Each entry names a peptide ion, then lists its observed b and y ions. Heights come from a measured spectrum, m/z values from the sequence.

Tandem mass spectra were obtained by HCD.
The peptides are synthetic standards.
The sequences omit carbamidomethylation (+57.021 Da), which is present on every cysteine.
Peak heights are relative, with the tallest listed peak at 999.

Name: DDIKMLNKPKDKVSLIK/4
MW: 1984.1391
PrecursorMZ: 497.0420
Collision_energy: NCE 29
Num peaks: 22
147.113 999 y1
231.061 320 b2
260.197 260 y2
344.242 80 y6^2
373.281 80 y3
460.313 559 y4
472.240 120 b4
505.309 300 y13^3
509.285 300 b13^3
514.329 739 y9^2
548.008 619 y14^3
559.381 180 y5
575.990 160 b15^3
585.702 519 y15^3
603.281 140 b5
613.685 120 b16^3
624.045 200 y16^3
691.940 140 y12^2
713.890 160 b12^2
757.460 220 y13^2
763.424 120 b13^2
802.503 100 y7

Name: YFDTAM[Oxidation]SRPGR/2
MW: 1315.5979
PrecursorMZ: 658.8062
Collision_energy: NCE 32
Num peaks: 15
175.119 155 y1
286.667 48 y5^2
311.139 190 b2
329.193 500 y3
395.703 83 y7^2
426.166 155 b3
446.227 999 y8^2
485.294 48 y4
503.740 107 y9^2
527.214 71 b4
572.326 59 y5
577.275 119 y10^2
598.251 59 b5
988.419 107 b8
1006.473 71 y9

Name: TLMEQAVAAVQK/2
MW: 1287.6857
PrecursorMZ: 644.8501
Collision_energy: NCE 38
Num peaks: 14
147.113 210 y1
215.139 999 b2
275.171 330 y2
346.180 70 b3
374.240 320 y3
445.277 370 y4
475.222 20 b4
516.314 509 y5
615.382 260 y6
674.318 30 b6
686.420 330 y7
814.478 150 y8
943.521 180 y9
1074.561 110 y10

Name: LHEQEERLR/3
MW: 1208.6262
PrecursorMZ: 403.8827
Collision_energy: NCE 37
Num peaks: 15
175.119 410 y1
222.656 160 y3^2
251.150 300 b2
287.177 589 y4^2
288.203 240 y2
351.698 50 y5^2
380.193 20 b3
415.728 350 y6^2
444.304 40 y3
480.249 999 y7^2
548.778 210 y8^2
573.347 50 y4
702.389 40 y5
830.448 20 y6
959.490 20 y7

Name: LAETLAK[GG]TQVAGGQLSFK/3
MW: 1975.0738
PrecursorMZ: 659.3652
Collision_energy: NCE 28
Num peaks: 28
147.113 80 y1
185.128 370 b2
294.181 90 y2
314.171 130 b3
381.213 130 y3
404.222 40 y8^2
415.219 190 b4
494.297 40 y4
528.303 130 b5
535.796 40 b9^2
599.340 70 b6
679.377 130 y6
689.378 150 y12^2
724.896 230 y13^2
736.399 749 y7
781.438 110 y14^2
807.436 999 y8
831.962 110 y15^2
841.478 60 b7
896.484 160 y16^2
906.504 420 y9
932.002 140 y17^2
942.525 30 b8
1034.563 160 y10
1070.584 80 b9
1135.611 280 y11
1377.749 40 y12
1448.786 30 y13

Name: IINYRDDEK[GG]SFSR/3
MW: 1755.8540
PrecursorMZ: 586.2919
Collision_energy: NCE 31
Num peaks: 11
175.119 10 y1
227.175 50 b2
409.219 10 y3
496.251 50 y4
627.297 20 y9^2
708.829 110 y10^2
738.389 20 y5
765.850 999 y11^2
822.392 390 y12^2
867.432 20 y6
890.437 20 b7

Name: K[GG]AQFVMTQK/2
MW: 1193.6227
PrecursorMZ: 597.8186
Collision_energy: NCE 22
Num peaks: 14
147.113 350 y1
275.171 110 y2
314.182 420 b2
376.219 240 y3
442.241 240 b3
507.260 420 y4
589.309 999 b4
606.328 240 y5
753.396 400 y6
819.418 190 b6
881.455 719 y7
920.466 110 b7
952.492 190 y8
1048.524 170 b8

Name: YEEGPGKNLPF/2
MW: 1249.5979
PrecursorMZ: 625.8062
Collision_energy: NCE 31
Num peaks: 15
166.086 20 y1
263.139 999 y2
293.113 380 b2
376.223 30 y3
386.721 50 y7^2
422.156 40 b3
479.177 20 b4
543.267 30 b10^2
675.382 30 y6
761.346 40 b7
772.435 150 y7
829.457 130 y8
875.389 70 b8
958.499 120 y9
988.473 280 b9